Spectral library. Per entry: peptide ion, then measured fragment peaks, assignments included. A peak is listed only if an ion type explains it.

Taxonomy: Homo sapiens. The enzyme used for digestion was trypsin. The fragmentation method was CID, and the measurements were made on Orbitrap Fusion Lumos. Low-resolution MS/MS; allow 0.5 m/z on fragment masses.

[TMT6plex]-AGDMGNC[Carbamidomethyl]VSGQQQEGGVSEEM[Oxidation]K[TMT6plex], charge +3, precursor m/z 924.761
• 376.2   99 <y1>
• 473.3   95 <b3>
• 523.3   138 <y2>
• 524.3   59 <y2 isotope>
• 541.5   82 <y8 2+>
• 604.3   85 <b4>
• 652.3   295 <y3>
• 653.4   130 <y3 isotope>
• 661.3   68 <b5>
• 670.0   90 <y10 2+>
• 718.0   74 <b12 2+>
• 734.1   139 <y11 2+>
• 775.4   124 <b6>
• 776.4   76 <b6 isotope>
• 781.5   280 <y4>
• 798.1   70 <y12 2+>
• 826.7   108 <y13 2+>
• 846.7   464 <b14 2+>
• 850.3   74 <y5-H2O>
• 851.3   46 <y5-H2O isotope>
• 868.5   999 <y5>
• 907.4   52 <a7>
• 935.3   52 <b7>
• 953.3   211 <b17 2+>
• 967.4   57 <y6>
• 968.4   45 <y6 isotope>
• 1024.4   112 <y7>
• 1025.5   66 <y7 isotope>
• 1034.5   505 <b8>
• 1035.4   405 <b8 isotope>
• 1081.5   314 <y8>
• 1082.6   256 <y8 isotope>
• 1121.5   201 <b9>
• 1178.5   75 <b10>
• 1179.6   61 <b10 isotope>
• 1210.6   89 <y9>
• 1306.6   179 <b11>
• 1434.5   92 <b12>
• 1562.7   44 <b13>
Reliability: near certain